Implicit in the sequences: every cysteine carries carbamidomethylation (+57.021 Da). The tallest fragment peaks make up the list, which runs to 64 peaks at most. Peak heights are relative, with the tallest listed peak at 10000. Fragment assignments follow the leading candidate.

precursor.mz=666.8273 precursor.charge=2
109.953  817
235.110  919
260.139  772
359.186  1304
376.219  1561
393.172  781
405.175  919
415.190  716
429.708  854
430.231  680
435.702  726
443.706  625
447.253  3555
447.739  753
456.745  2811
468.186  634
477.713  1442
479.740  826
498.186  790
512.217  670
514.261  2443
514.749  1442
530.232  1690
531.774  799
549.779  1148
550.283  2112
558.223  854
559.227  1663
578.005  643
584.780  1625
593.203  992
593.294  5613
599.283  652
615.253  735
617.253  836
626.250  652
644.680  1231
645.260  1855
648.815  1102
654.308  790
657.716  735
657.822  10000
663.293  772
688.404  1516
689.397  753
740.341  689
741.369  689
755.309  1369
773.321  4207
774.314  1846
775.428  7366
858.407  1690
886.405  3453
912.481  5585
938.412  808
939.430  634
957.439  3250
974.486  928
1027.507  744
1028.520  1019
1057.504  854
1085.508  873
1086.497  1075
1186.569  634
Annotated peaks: 376.219 y3 +QTK, 447.253 y4 +A, 688.404 y6 +QI, 775.428 y7 +S, 912.481 y8 +H, 456.745 y8^2, 1027.507 y9 +D, 514.261 y9^2, 549.779 y10^2 +A, 593.294 y11^2 +S, 235.110 b2 +FS, 558.223 b5 +ADH, 645.260 b6 +S, 773.321 b7 +Q, 886.405 b8 +I, 443.706 b8^2, 957.439 b9 +A, 1085.508 b10 +Q, 1186.569 b11 +T, 359.186 y3-17, 430.231 y4-17, 447.739 y8-18^2, 755.309 b7-18, 939.430 b9-18, 584.780 b11-18^2, 530.232 a5, 858.407 a8, 1057.504 a10, 657.822 precursor-18^2, 468.186 int(DHSQ)
Best match: FSADHSQIAQTK, probability 99%
Modifications: none | Calculated mass: 1331.6470 Da | Backbone bonds with an ion: 11 of 11 | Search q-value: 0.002 | Organism: Mycobacterium phage | Cleavage: one end was not made by the enzyme | Residues the ladder does not order: none

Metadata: Sample source (organism): Mycobacterium phage Bxb1. Protease: trypsin. Measured on timsTOF Pro 2.